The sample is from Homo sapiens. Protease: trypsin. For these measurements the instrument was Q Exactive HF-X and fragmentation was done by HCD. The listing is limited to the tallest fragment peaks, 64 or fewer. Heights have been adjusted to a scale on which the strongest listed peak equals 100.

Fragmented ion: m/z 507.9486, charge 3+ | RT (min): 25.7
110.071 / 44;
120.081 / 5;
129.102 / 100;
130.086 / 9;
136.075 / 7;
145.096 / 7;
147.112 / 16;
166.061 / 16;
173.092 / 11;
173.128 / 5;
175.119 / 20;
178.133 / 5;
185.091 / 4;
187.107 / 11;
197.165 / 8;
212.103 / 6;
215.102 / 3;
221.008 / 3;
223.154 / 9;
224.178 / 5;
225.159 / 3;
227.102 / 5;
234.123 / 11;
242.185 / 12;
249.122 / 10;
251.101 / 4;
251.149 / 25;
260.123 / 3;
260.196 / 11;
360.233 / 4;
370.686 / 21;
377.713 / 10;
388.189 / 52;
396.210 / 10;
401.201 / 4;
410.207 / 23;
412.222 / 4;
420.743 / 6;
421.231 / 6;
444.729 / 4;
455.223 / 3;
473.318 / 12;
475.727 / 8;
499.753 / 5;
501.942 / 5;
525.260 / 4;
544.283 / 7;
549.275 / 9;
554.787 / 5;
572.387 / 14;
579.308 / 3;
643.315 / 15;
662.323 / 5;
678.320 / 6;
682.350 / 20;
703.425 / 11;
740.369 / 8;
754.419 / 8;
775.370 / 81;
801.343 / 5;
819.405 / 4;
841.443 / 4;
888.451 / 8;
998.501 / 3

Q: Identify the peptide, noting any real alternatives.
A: LRAEPDHMVLGKR
Confidence: very high

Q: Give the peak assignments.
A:
- imm. H, 110.071
- y1, 175.119
- y3, 360.233
- b7-H2O^2, 401.201
- b7^2, 410.207
- y7^2, 420.743
- y4, 473.318
- b8^2, 475.727
- p-H2O^3, 501.942
- b9^2, 525.260
- y5, 572.387
- b6, 682.350
- y6, 703.425
- b7, 819.405

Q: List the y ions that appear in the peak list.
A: y1, y3, y4, y5, y6 and y7.

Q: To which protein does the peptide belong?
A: Isoleucine--tRNA ligase, cytoplasmic (IARS1, P41252), residues 892 to 904.